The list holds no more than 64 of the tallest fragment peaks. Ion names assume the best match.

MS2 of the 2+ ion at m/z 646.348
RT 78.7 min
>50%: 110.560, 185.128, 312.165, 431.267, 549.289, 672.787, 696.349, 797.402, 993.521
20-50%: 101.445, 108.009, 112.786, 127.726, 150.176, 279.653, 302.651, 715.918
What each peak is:
b(2) 185.128
y(5) 549.289
y(6) 696.349
y(7) 797.402
y(9) 993.521
Top candidate: LANPVTFSN(+0.98)SIK
Confidence: moderate, 80%
Measured neutral mass: 1290.681 Da

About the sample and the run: This one is from Sparus aurata. Conditions of this sample: material: liver; trial: overcrowding; time: 54 days. The protein sample was treated with trypsin for digestion. MS/MS acquired on Q Exactive.